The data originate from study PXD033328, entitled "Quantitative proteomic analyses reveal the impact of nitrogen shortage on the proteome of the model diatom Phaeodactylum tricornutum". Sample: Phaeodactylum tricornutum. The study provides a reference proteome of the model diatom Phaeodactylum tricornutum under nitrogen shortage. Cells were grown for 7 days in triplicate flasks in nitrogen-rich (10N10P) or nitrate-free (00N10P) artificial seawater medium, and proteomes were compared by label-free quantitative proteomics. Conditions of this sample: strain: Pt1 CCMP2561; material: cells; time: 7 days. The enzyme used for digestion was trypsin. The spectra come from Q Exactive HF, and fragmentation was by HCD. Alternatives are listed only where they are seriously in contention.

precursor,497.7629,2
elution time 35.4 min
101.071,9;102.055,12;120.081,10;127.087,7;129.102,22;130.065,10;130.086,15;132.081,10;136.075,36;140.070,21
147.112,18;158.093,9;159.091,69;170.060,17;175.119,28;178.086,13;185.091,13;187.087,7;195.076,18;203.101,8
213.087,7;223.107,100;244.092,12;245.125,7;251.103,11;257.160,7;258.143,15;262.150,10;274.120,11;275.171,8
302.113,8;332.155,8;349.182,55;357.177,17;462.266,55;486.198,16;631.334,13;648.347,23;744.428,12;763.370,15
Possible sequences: {"SYLDQLQK": "98%"}
Mods: none
Formula: C44H71N11O15
Calculated monoisotopic mass: 993.5131 Da
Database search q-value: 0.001
From protein: SecA DEAD-like N-terminal domain-containing protein (PTTT1_LOCUS1297, A0A8J9S1E1)
Protein positions: 19-26
Measured neutral mass: 993.511 Da
Marked peaks: 101.071: immonium Q, 129.102: y1-H2O, 130.086: y1-NH3, 136.075: immonium Y, 147.112: y1, 223.107: a2, 251.103: b2, 257.160: y2-H2O, 258.143: y2-NH3, 275.171: y2, 357.177: int. LDQ, 631.334: y5, 744.428: y6